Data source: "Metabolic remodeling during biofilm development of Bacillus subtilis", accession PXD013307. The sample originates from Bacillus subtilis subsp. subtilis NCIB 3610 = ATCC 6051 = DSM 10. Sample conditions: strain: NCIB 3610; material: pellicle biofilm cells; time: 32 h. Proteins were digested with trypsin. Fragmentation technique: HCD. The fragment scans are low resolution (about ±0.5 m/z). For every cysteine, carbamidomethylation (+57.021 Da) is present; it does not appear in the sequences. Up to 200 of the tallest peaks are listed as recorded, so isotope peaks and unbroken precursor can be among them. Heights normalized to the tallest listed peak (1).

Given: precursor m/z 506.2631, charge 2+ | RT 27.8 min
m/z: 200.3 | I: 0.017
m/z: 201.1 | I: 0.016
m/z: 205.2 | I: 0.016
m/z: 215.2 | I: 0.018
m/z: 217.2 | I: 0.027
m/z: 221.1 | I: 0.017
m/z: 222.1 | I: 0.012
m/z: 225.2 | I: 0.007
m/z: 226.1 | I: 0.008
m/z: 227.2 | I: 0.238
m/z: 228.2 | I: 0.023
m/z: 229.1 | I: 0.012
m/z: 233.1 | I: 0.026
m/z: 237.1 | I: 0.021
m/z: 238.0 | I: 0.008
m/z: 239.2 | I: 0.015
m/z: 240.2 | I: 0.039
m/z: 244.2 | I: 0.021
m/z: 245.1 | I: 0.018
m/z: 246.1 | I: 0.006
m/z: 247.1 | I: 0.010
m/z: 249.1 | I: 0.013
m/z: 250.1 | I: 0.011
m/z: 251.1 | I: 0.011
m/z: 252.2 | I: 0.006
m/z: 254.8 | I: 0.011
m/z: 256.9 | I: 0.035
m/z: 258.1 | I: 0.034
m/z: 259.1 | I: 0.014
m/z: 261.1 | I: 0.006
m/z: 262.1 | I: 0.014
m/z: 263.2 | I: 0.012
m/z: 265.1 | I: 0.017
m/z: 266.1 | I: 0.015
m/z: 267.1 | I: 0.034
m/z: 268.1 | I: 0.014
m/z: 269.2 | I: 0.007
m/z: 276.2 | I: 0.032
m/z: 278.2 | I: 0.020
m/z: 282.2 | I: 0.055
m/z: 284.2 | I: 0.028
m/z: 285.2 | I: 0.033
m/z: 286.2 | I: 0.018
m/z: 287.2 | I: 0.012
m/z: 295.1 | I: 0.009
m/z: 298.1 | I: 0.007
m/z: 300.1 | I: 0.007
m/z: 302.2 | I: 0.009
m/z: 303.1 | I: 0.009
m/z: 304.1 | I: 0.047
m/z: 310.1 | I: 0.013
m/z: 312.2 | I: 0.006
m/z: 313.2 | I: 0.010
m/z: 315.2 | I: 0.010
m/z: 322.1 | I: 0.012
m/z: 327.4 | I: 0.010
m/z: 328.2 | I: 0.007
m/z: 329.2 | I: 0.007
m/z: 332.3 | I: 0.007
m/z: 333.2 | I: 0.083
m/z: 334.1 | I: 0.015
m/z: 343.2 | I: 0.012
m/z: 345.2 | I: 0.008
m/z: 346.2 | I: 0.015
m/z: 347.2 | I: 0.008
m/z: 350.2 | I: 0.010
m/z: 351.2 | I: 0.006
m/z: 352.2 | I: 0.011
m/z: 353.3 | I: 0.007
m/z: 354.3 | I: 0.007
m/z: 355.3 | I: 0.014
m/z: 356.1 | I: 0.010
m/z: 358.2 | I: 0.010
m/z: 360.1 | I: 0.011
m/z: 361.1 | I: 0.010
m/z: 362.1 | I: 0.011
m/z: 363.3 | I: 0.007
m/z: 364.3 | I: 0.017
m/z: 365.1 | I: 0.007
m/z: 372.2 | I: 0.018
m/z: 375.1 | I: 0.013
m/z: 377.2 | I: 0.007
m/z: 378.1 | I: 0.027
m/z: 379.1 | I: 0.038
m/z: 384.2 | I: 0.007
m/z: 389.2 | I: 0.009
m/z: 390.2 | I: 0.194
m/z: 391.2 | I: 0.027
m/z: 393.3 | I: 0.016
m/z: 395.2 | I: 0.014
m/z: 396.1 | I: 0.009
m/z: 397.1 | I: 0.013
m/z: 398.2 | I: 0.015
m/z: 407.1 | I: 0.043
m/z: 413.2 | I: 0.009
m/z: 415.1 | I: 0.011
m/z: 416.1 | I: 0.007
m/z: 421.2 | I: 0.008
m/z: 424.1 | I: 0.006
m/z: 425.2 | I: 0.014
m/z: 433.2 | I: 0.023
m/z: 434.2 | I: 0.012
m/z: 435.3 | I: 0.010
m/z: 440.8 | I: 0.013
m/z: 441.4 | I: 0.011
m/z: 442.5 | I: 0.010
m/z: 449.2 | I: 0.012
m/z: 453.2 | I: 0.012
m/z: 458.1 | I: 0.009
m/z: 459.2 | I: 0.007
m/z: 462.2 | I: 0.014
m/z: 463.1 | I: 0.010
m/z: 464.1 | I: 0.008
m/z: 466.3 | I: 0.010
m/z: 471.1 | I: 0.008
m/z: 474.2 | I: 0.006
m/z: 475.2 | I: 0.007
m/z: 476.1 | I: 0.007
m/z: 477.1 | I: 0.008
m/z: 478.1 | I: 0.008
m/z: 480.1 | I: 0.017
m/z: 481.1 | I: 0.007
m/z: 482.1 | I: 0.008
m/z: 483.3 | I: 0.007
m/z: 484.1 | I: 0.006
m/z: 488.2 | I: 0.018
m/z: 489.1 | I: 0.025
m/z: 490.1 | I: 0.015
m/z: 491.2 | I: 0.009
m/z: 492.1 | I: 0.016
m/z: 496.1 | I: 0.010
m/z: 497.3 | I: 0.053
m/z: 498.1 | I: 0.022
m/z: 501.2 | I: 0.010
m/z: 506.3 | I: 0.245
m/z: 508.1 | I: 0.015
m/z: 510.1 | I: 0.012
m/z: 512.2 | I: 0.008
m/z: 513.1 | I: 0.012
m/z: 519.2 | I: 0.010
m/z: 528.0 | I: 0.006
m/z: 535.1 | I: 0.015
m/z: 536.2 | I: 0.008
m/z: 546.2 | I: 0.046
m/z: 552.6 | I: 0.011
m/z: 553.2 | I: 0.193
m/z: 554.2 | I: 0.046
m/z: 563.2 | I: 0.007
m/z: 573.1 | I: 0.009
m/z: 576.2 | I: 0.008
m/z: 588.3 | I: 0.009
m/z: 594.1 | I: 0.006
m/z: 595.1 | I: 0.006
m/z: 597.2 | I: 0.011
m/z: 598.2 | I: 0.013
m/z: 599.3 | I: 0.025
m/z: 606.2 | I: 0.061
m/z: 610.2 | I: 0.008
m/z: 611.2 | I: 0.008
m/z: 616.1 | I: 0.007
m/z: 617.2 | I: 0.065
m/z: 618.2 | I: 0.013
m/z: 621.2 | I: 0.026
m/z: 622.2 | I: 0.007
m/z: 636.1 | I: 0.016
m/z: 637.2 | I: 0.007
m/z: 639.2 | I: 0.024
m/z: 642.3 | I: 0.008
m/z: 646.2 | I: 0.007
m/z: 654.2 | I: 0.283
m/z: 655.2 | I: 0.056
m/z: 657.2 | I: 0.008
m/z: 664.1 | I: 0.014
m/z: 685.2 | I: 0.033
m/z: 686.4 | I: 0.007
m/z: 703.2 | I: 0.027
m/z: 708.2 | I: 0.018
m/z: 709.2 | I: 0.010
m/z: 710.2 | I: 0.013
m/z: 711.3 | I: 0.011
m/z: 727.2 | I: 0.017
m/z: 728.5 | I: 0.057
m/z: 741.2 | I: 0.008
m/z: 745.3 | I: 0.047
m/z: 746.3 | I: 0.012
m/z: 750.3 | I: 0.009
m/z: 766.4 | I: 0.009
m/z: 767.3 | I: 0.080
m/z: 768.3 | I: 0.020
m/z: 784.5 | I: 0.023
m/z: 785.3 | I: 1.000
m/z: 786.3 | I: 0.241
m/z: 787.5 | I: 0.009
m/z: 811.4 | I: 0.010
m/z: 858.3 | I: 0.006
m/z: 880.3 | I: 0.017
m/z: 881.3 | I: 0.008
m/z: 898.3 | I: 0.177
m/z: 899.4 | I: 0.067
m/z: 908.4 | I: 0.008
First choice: IIMTYGGEK (prob. 0.99)
Elemental formula: C45H74N10O14S
Monoisotopic mass: 1010.5107 Da
Cleavages seen: 7 of 8
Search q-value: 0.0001
Protein match: Sporulation protein YdcC (ydcC, P96619)
Location: 257-265
Organism: Bacillus subtilis
Measured neutral mass: 1010.512 Da
Residues whose order the peaks leave open: E8-K9
Ions assigned: y7 785.3, y6 654.2, y7 isotope 786.3, b2 227.2, y4 390.2, y5 553.2, y8 898.3, y3 333.2, y7-H2O 767.3, y8 isotope 899.4, y6 isotope 655.2, precursor-H2O^2 497.3, y5 isotope 554.2, y2 276.2, y4 isotope 391.2